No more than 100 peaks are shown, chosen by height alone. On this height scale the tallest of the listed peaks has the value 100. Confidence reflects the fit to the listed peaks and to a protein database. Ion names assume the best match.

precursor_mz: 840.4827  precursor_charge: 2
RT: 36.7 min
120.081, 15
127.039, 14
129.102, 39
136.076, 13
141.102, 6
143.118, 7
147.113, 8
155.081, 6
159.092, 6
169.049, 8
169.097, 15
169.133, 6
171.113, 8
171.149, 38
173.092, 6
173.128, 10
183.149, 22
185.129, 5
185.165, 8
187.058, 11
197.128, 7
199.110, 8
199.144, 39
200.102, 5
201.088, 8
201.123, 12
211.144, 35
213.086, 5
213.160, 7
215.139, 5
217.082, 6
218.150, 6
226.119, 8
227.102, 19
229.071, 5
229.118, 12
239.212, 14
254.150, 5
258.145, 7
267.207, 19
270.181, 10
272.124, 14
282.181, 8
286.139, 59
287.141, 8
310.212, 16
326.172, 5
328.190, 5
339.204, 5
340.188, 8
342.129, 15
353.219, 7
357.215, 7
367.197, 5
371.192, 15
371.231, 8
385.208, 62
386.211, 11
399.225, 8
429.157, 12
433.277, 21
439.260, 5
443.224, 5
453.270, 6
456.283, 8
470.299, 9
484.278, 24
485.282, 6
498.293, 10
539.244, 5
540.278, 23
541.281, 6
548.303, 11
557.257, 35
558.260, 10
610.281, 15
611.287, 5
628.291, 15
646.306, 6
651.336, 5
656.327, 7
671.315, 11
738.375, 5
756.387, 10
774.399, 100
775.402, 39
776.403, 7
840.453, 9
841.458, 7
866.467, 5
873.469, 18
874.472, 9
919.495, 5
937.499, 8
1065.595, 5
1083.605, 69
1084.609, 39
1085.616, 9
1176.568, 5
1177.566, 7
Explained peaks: y(1) +K = 147.11, y(2) +A = 218.15, y(4) +SK = 433.28, y(5) +D = 548.30, y(7) +PE = 774.40, y(8) +V = 873.47, y(10) +PI = 1083.61, b(2) +VV = 199.14, b(5) +IDG = 484.28, y(1)-H2O = 129.10, y(2)-NH3 = 201.12, y(7)-H2O = 756.39, y(10)-H2O = 1065.60, a(2) = 171.15, a(5) = 456.28, int(IDG) = 286.14, int(PIV) = 310.21, int(VPE) = 326.17, int(PED) = 342.13, int(VIDG) = 385.21, int(IDGL) = 399.23, int(PEDSK) = 557.26, int(PEDSKA) = 628.29, int(PIVPED) = 651.34, int(IDG) isotope = 287.14, int(VIDG) isotope = 386.21, b(5) isotope = 485.28, int(PEDSK) isotope = 558.26, y(7) isotope = 775.40, y(7) 2nd isotope = 776.40, y(8) isotope = 874.47, y(10) isotope = 1084.61, y(10) 2nd isotope = 1085.62
Possible identities:
1. VVIDGLPIVPEDSKAK - very high, 99%
Matched intensity: 56% | Bond coverage: 9 of 15 | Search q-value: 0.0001 | Neutral mass: 1678.951 Da

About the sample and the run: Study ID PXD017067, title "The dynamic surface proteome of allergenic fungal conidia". Experimental condition: organism: Alternaria alternata; material: resting conidia. Protein digestion was performed with trypsin. The instrument in this experiment was Q Exactive.